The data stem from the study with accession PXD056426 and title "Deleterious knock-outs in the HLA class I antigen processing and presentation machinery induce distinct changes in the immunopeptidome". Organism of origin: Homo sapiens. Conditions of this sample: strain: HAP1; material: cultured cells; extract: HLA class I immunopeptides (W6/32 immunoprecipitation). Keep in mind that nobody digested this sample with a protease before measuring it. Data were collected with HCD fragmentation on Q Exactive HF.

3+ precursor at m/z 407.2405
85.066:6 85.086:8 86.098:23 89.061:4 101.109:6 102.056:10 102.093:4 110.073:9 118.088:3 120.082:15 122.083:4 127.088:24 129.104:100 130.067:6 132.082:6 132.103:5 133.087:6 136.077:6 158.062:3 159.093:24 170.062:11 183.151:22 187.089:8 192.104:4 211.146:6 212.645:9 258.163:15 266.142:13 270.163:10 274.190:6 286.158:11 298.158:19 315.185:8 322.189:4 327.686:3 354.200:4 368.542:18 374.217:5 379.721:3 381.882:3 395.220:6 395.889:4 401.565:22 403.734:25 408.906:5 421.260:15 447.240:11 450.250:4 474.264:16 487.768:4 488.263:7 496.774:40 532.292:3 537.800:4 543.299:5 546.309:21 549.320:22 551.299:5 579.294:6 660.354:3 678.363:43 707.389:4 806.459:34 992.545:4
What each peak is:
y1+	118.088
y2+	274.190
y3+	421.260
y4+	549.320
y5+	678.363
y6+	806.459
y6++	403.734
y7+	992.545
y7++	496.774
y8++	546.309
y4-NH3+	532.292
y5-H2O+	660.354
y6-NH3++	395.220
y7-H2O++	487.768
y7-NH3++	488.263
y8-NH3++	537.800
b2-NH3+	211.146
b5-NH3++	327.686
b8-NH3++	543.299
a1+	101.109
precursor-NH3+++	401.565
int. VW-CO	258.163
int. VW	286.158
int. WK	315.185
imm(E)	102.056
imm(F)	120.082
imm(W)	159.093
Best hit: KVWKEQFRV
Probability: 99%
Monoisotopic mass: 1218.6873 Da
Bonds covered: 8 of 8
Source protein: F-box only protein 21 (FBXO21, O94952)
Protein's organism: Homo sapiens
Observed mass: 1218.700 Da